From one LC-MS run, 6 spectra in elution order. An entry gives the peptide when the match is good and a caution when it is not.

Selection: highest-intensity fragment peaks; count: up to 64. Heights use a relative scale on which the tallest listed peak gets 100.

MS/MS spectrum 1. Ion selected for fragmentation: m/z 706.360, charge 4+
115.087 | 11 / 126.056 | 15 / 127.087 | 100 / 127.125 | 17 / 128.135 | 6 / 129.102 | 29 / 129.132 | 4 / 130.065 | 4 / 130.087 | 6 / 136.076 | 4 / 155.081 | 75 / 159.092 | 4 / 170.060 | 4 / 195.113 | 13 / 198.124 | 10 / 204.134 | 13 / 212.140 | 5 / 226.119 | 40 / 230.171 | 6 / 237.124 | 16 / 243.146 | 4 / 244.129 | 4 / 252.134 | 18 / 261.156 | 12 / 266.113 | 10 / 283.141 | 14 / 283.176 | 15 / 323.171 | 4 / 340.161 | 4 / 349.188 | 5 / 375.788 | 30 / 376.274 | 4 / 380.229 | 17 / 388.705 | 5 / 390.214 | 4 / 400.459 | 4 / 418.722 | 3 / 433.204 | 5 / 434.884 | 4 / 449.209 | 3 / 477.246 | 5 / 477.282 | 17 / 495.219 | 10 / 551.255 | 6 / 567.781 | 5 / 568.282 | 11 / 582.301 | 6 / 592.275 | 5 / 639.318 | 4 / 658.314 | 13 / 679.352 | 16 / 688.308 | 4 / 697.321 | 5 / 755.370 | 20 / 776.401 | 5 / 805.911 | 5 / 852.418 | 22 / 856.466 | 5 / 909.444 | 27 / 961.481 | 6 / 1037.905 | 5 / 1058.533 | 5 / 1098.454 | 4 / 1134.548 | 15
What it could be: {"GPPPQGGNKPQGPPPPGKPQGPPPQGDNK": "90%"}
Modified residues: none | Species: Homo sapiens | Precursor neutral mass: 2821.411 Da
Fragment matches: 261.156: y2 +NK, 433.204: y4 +GD, 658.314: y6 +PQ, 755.370: y7 +P, 852.418: y8 +P, 909.444: y9 +G, 1134.548: y11 +PQ, 567.781: y11^2, 805.911: y16^2, 155.081: b2 +GP, 252.134: b3 +P, 349.188: b4 +P, 477.246: b5 +Q, 1058.533: b11, 129.102: y1-18, 130.087: y1-17, 243.146: y2-18, 244.129: y2-17, 688.308: b8-17, 127.087: a2, 195.113: int(PP), 198.124: int(PQ-28), 226.119: int(PQ), 283.141: int(PQG), 283.176: int(PGK), 323.171: int(PPQ), 340.161: int(PQGG), 380.229: int(PPGK), 477.282: int(PPPGK), 495.219: int(PPQGD), 551.255: int(PPQGGN), 582.301: int(PQGGNK), 592.275: int(PPPQGD)

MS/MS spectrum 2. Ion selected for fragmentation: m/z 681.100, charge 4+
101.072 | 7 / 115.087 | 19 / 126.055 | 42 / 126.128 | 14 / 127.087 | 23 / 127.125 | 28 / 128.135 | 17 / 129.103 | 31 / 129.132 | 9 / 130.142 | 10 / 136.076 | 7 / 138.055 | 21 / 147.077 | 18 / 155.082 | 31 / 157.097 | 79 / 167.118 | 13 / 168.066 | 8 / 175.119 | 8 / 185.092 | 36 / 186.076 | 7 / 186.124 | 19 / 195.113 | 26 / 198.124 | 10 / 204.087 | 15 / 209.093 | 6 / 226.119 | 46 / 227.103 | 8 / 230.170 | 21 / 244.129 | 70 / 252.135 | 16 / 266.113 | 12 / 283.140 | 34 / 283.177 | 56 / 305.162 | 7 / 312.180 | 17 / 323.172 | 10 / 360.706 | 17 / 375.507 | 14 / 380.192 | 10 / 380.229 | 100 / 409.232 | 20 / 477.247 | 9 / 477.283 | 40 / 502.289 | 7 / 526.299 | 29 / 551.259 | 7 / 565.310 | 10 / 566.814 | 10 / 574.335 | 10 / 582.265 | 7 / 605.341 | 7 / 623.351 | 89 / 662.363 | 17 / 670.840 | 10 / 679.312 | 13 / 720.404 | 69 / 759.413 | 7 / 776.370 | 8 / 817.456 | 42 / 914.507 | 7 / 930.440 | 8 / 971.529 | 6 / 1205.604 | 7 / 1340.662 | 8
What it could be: {"SPPGKPQGPPPQGGN[Deamidated]QPQGPPPPPGKPQ": "30%", "SPPGKPQGPPPQGGNQPQ[Deamidated]GPPPPPGKPQ": "15%", "SPPGKPQ[Deamidated]GPPPQGGNQPQGPPPPPGKPQ": "15%", "SPPGKPQGPPPQ[Deamidated]GGNQPQGPPPPPGKPQ": "15%", "other": "25%"}
Localization is not certain.
Precursor neutral mass: 2720.371 Da
Fragment matches (first sequence): 147.077: y1 +Q, 244.129: y2 +P, 526.299: y5 +PGK, 623.351: y6 +P, 312.180: y6^2, 720.404: y7 +P, 360.706: y7^2, 817.456: y8 +P, 409.232: y8^2, 914.507: y9 +P, 971.529: y10 +G, 185.092: b2 +SP, 226.119: y2-18, 227.103: y2-17, 157.097: a2, 252.135: int(PPG), 283.140: int(PQG), 283.177: int(PGK), 323.172: int(PPQ), 380.192: int(PQGP), 380.229: int(PPGK), 477.247: int(PQGPP), 477.283: int(PPGKP), 565.310: int(PGKPQG), 574.335: int(PPPPGK), 605.341: int(PPGKPQ), 101.072: immonium Q

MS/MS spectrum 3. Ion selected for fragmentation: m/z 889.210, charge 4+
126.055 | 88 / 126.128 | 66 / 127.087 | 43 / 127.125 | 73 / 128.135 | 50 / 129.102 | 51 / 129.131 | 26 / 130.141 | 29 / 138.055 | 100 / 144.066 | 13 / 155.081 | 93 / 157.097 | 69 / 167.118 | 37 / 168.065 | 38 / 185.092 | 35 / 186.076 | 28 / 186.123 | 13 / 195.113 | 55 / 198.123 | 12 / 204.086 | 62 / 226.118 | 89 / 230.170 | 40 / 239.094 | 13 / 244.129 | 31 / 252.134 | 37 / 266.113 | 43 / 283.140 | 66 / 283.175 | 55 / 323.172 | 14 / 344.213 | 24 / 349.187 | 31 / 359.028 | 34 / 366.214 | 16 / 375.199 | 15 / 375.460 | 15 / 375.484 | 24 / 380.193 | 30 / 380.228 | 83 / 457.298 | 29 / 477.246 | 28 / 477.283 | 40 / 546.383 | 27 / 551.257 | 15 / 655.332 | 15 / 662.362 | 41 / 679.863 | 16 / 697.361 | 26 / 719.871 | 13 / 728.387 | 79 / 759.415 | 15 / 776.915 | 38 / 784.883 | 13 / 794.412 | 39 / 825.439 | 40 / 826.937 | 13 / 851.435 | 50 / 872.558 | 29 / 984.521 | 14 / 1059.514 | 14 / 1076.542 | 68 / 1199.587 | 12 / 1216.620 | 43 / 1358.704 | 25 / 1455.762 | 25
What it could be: {"SPPGKPQGPPPQGGNQPQGPPPPPGKPQGPPPQGGNK via the M+1 peak": "85%", "other": "15%"}
Modified residues: none | Precursor neutral mass: 3552.811 Da (M+1 peak)
Fragment matches: 375.199: y4, 252.134: y5^2 +Q, 697.361: y7 +PP, 349.187: y7^2, 794.412: y8 +P, 851.435: y9 +G, 1076.542: y11 +PQ, 1358.704: y14 +PGK, 679.863: y14^2, 1455.762: y15 +P, 728.387: y15^2, 776.915: y16^2 +P, 825.439: y17^2 +P, 185.092: b2 +SP, 129.102: y1-18, 244.129: y2-17, 1059.514: y11-17, 719.871: y15-17^2, 157.097: a2, 283.140: int(PQG), 283.175: int(PGK), 323.172: int(PPQ), 380.193: int(PQGP), 380.228: int(PPGK), 477.246: int(PQGPP), 477.283: int(PPGKP), 551.257: int(PPQGGN)

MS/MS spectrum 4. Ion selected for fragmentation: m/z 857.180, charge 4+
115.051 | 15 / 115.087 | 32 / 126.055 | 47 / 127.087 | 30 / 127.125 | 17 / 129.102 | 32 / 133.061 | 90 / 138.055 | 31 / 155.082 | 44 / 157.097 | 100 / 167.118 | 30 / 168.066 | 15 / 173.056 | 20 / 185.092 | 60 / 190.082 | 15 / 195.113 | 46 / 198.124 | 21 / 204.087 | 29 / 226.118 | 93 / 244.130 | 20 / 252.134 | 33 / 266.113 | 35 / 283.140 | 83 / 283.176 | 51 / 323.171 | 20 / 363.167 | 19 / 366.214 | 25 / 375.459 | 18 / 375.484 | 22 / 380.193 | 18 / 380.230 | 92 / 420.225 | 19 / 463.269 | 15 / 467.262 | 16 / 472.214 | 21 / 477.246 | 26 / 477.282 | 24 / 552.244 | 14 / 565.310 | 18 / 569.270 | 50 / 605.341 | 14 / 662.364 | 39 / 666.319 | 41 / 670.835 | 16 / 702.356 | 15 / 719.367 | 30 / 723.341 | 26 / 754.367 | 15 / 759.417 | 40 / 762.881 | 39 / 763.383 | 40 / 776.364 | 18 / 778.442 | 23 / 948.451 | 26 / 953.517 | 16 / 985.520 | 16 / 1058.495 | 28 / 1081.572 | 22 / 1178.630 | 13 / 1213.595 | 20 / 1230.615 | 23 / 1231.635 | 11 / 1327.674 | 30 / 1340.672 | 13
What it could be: {"SPPGKPQGPPPQGGNQPQ[Deamidated]GPPPPPGKPQGPPPQGGN": "35%", "SPPGKPQGPPPQGGNQPQGPPPPPGKPQGPPPQGGN via the M+1 peak": "15%", "SPPGKPQGPPPQGGN[Deamidated]QPQGPPPPPGKPQGPPPQGGN": "10%", "SPPGKPQGPPPQGGNQ[Deamidated]PQGPPPPPGKPQGPPPQGGN": "10%", "other": "30%"}
Precursor neutral mass: 3424.691 Da
Fragment matches (first sequence): 133.061: y1 +N, 190.082: y2 +G, 472.214: y5 +PQG, 569.270: y6 +P, 666.319: y7 +P, 723.341: y8 +G, 948.451: y10 +PQ, 1230.615: y13 +PGK, 1327.674: y14 +P, 185.092: b2 +SP, 467.262: b5 +PGK, 762.881: b16^2, 115.051: y1-18, 173.056: y2-17, 552.244: y6-17, 1213.595: y13-17, 754.367: b16-17^2, 157.097: a2, 252.134: int(PPG), 283.140: int(PQG), 283.176: int(PGK), 323.171: int(PPQ), 380.193: int(PQGP), 380.230: int(PPGK), 420.225: int(PPPQ), 477.246: int(PQGPP), 477.282: int(PPGKP), 565.310: int(PGKPQG), 605.341: int(PPGKPQ), 763.383: b16^2 iso1

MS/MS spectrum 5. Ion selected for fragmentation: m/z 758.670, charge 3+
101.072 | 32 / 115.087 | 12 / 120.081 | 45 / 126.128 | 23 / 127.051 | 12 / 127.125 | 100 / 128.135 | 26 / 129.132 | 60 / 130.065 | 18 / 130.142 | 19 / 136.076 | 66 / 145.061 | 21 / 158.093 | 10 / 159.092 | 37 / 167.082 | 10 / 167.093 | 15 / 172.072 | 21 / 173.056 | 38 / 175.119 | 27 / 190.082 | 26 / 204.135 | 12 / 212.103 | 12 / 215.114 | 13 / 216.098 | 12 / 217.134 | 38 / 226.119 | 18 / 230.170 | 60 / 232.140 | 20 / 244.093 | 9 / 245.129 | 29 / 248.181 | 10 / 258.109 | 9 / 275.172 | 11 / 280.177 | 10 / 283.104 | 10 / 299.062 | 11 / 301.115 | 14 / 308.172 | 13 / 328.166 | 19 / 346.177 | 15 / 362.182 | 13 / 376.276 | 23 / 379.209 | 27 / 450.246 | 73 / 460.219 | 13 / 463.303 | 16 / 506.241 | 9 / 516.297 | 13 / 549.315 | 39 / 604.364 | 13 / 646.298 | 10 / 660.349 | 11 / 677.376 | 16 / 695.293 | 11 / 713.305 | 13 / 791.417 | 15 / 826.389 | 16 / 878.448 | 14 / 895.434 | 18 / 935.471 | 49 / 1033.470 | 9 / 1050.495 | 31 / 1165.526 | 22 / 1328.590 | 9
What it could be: {"DGQPFTNWYDN[Deamidated]GSNQVAFGR": "99%"}
Modified residues: deamidation on N11 | Precursor neutral mass: 2272.988 Da
Fragment matches: 175.119: y1 +R, 232.140: y2 +G, 379.209: y3 +F, 450.246: y4 +A, 549.315: y5 +V, 677.376: y6 +Q, 791.417: y7 +N, 878.448: y8 +S, 935.471: y9 +G, 1050.495: y10 +N[Deamidated], 1165.526: y11 +D, 1328.590: y12 +Y, 173.056: b2 +DG, 301.115: b3 +Q, 158.093: y1-17, 215.114: y2-17, 362.182: y3-17, 660.349: y6-17, 1033.470: y10-17, 283.104: b3-18, 145.061: a2, 216.098: int(TN), 217.134: int(PF-28), 226.119: int(QP), 245.129: int(PF), 328.166: int(PFT-18), 346.177: int(PFT), 460.219: int(PFTN), 646.298: int(PFTNW), 101.072: immonium Q, 120.081: immonium F, 136.076: immonium Y, 159.092: immonium W

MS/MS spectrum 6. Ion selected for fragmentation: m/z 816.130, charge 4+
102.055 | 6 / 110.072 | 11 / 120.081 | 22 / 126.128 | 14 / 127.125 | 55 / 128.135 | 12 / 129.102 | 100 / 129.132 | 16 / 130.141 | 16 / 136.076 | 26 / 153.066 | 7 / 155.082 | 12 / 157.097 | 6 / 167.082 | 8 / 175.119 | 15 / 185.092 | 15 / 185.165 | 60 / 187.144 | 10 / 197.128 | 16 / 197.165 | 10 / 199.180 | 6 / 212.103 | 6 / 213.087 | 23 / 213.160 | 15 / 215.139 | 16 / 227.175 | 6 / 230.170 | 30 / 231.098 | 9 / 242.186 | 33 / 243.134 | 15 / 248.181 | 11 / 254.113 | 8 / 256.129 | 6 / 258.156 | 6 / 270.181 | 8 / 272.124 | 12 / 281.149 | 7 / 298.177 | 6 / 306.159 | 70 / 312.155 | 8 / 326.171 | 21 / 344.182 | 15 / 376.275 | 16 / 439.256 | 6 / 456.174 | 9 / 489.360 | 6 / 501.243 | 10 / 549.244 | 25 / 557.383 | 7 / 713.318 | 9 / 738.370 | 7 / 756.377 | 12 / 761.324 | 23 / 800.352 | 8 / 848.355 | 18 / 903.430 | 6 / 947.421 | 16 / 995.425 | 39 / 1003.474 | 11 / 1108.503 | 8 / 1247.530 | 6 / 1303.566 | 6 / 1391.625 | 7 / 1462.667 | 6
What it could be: {"RVIETLLM[Oxidation]DTPSSYEAAMELFSPDQDMR": "55%", "RVIETLLMDTPSSYEAAM[Oxidation]ELFSPDQDMR": "30%"}
Localization is not certain.
Species: Homo sapiens | Precursor neutral mass: 3260.491 Da
Fragment matches (first sequence): 175.119: y1 +R, 306.159: y2 +M, 549.244: y4 +QD, 761.324: y6 +PD, 848.355: y7 +S, 995.425: y8 +F, 1108.503: y9 +L, 903.430: b16-17^2, 254.113: int(PSS-18), 272.124: int(PSS), 326.171: int(IET-18), 344.182: int(IET), 456.174: int(PDQD), 102.055: immonium E, 136.076: immonium Y

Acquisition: The sample under study is from Homo sapiens. A parallel-group case-control clinical study asked how the transitions from chronic cigarette smoke exposure to early COPD are reflected in the induced sputum proteome. Age- and gender-matched current healthy smokers, current-smoker COPD patients, former smokers and never smokers were sampled. Cell-free sputum supernatants were quantified by isobaric (TMT) labelling, with matched sets multiplexed per run and acquired in two modes. Induced sputum cell-free supernatant, tryptic digest, TMT isobaric labelling of matched samples per set, LC-MS/MS on Q Exactive with fast and sensitive acquisition methods. Sample details: material: induced sputum supernatant. Fragmentation was done with HCD.